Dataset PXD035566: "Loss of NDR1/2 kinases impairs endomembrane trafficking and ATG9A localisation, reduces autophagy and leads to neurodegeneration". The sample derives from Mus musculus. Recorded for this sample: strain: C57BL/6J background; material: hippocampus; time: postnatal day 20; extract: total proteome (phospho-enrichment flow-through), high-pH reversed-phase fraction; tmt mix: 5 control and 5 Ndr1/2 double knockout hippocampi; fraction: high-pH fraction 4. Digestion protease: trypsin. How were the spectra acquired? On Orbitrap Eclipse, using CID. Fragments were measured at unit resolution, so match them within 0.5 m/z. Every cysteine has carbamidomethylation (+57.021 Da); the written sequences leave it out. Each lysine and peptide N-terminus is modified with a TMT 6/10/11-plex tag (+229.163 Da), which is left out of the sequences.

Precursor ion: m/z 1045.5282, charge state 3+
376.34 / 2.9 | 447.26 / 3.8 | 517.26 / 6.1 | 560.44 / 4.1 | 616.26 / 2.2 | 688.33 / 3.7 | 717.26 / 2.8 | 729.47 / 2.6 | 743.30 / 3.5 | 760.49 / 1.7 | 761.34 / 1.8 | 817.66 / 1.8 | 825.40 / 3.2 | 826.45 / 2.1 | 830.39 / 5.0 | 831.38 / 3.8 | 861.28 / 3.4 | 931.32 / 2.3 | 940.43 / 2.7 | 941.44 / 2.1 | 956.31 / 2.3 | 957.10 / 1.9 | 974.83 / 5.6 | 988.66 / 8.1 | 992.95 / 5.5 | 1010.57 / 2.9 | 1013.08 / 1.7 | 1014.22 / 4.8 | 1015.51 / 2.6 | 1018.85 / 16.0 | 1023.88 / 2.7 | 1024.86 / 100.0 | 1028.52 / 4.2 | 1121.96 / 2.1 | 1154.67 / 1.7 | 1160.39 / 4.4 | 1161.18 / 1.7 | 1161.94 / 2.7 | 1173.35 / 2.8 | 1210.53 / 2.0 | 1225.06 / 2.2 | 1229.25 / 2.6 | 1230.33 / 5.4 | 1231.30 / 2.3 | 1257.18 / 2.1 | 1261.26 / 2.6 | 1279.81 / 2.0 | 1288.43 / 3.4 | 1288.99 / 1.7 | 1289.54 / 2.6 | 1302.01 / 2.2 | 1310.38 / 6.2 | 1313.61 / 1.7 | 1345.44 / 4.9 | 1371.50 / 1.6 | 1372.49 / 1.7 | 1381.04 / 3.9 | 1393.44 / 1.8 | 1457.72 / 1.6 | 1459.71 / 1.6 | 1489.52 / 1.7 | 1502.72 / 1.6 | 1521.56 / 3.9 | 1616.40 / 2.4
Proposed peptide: DGDVTITNDGATILSMM(+15.99)DVDHQIAK
How sure: 65%
Other possibilities: DGDVTITNDGATILSM(+15.99)MDVDHQIAK - 35%
Protein match: T-complex protein 1 subunit epsilon (Cct5, P80316) | Location: 65-89 | Organism: Mus musculus | Neutral mass: 3133.563 Da
Fragment annotation under the best match: 376.34 [y1], 447.26 [y2], 517.26 [b3], 560.44 [y3], 616.26 [b4], 688.33 [y4], 717.26 [b5], 825.40 [y5], 826.45 [y5 isotope], 830.39 [b6], 931.32 [b7], 940.43 [y6], 941.44 [y6 isotope], 1028.52 [b8-NH3], 1160.39 [b9], 1502.72 [b13]